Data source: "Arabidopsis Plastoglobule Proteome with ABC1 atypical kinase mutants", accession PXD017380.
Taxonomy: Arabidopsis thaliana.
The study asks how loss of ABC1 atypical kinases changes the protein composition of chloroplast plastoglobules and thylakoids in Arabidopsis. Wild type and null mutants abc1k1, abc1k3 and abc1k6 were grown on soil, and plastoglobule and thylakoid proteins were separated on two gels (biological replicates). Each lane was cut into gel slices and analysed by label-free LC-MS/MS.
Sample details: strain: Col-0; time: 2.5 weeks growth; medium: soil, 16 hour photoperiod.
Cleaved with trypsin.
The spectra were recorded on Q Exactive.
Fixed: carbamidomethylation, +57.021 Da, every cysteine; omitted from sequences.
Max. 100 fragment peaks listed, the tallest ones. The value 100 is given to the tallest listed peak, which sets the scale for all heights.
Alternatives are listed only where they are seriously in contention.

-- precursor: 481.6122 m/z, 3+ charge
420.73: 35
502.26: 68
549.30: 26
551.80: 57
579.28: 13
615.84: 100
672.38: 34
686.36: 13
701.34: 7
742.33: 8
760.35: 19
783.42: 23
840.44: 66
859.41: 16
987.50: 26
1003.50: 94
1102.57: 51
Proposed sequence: VLKVYGPHFASPK
Match probability: 0.99
Protein's organism: Arabidopsis thaliana; Precursor neutral mass: 1441.815 Da
Identified fragments: 420.73: y8++ | 502.26: y9++ | 549.30: y5 | 551.80: y10++ | 615.84: y11++ | 672.38: y12++ | 686.36: y6 | 783.42: y7 | 840.44: y8 | 1003.50: y9 | 1102.57: y10